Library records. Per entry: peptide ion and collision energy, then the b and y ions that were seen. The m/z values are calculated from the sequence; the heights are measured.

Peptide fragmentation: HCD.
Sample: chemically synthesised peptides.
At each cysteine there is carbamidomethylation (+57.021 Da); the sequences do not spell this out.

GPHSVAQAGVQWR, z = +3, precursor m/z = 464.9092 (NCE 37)
155.08	20	b2
175.12	50	y1
292.14	16	b3
361.20	33	y2
379.17	12	b4
478.24	17	b5
489.26	76	y3
549.28	22	b6
588.33	28	y4
645.35	100	y5
677.34	12	b7
716.38	64	y6

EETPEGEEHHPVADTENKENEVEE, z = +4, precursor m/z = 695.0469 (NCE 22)
148.06	85	y1
259.09	100	b2
277.10	38	y2
360.14	9	b3
376.17	4	y3
626.28	3	y16+++
677.30	5	b18+++
686.29	11	b12++
753.33	3	y13++
758.32	8	b20+++
779.33	6	b14++
801.34	34	b21+++
806.68	4	y21+++
829.85	3	b15++
834.36	64	b22+++
877.38	63	b23+++
894.37	8	b16++
951.39	7	b17++
1015.44	3	b18++
1136.98	5	b20++

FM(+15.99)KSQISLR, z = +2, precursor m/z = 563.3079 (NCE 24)
175.12	8	y1
288.20	4	y2
295.11	44	b2
375.24	14	y3
416.26	33	y7++
423.21	10	b3
488.32	10	y4
489.77	32	y8++
510.24	5	b4
616.38	16	y5
638.30	3	b5
703.41	70	y6
751.38	7	b6
831.50	100	y7
951.50	2	b8

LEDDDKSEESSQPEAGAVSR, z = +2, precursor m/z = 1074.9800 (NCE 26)
175.12	5	y1
262.15	6	y2
361.22	4	y3
489.28	17	y5
560.32	16	y6
588.21	8	b5
716.31	17	b6
781.38	36	y15++
786.41	100	y8
803.34	13	b7
838.89	57	y16++
896.40	34	y17++
914.47	17	y9
932.38	7	b8
953.92	44	y18++
1001.50	19	y10
1061.43	26	b9
1088.53	35	y11
1148.46	5	b10
1217.58	18	y12
1346.62	16	y13
1363.55	41	b12
1433.65	24	y14